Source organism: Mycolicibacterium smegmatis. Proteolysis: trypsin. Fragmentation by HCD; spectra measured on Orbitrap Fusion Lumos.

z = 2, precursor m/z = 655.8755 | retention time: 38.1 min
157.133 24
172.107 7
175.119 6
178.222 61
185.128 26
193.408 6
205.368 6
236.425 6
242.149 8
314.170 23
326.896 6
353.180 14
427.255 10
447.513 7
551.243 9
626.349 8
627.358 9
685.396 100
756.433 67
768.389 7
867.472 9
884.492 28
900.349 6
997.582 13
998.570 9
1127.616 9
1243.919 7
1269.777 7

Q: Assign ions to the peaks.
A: 175.119 y1; 685.396 y6; 756.433 y7; 884.492 y8; 997.582 y9; 185.128 b2; 314.170 b3; 427.255 b4; 626.349 b6; 867.472 y8-NH3; 157.133 a2; 242.149 LQ internal

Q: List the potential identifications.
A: ALELQAPSVVQR
Assignment confidence: 0.99
Alternatives: nothing close